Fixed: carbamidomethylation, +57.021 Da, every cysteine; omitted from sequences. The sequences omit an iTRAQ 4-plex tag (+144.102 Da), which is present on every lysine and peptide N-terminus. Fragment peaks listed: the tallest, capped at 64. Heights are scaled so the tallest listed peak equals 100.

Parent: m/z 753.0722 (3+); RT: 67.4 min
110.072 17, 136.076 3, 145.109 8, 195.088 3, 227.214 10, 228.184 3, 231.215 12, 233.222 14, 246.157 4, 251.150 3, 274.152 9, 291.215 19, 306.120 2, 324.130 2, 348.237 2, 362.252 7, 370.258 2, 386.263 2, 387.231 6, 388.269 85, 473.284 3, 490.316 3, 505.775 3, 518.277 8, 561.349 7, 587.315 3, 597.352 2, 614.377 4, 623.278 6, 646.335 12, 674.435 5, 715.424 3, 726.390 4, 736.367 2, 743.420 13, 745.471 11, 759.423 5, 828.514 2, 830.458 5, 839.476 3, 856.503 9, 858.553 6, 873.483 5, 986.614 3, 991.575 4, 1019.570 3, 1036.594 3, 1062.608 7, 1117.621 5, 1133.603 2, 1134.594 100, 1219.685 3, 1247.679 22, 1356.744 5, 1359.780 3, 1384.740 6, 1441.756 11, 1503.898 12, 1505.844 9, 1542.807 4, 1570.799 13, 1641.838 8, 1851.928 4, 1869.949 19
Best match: RIAEELYDLHGEAIDPK (prob. 0.99)
Mods: only the fixed ones | Molecular formula: C95[13C]6H161N25[15N]2O31 | Precursor mass error: -2.0 ppm | Explained intensity: 67% | Bonds covered: 12 of 16 | Neutral mass: 2256.195 Da
Matched peaks: 110.072 (imm(H)), 136.076 (imm(Y)), 145.109 (intact tag), 195.088 (internal HG), 251.150 (internal LH), 291.215 (y1), 306.120 (internal HGE-H2O), 324.130 (internal HGE), 370.258 (y2-H2O), 388.269 (y2), 505.775 (y8++), 597.352 (b4-NH3), 614.377 (b4), 715.424 (a5), 726.390 (b5-NH3), 743.420 (b5), 839.476 (b6-NH3), 856.503 (b6), 873.483 (y7), 991.575 (a7), 1019.570 (b7), 1134.594 (b8), 1219.685 (a9), 1247.679 (b9), 1356.744 (a10), 1384.740 (b10), 1441.756 (b11), 1542.807 (a12), 1570.799 (b12), 1641.838 (b13), 1851.928 (b15-H2O), 1869.949 (b15)
Probably mixed in: EIMQIALAQAK (2+), giving 362.252 (y2), 490.316 (y3), 518.277 (b3), 561.349 (y4), 646.335 (b4), 674.435 (y5), 745.471 (y6), 759.423 (b5), 830.458 (b6), 858.553 (y7), 986.614 (y8)

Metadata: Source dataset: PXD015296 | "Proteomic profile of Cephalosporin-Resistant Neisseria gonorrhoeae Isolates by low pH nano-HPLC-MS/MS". The sample was obtained from Neisseria gonorrhoeae. Experimental condition: material: cells; medium: GC agar; time: 20 h growth; extract: whole-cell lysate, tryptic peptides; itraq channels: reference strain ATCC 49226 (114) and three cephalosporin-resistant clinical isolates (115, 116, 117). Proteolytic enzyme: trypsin. MS instrument: Q Exactive.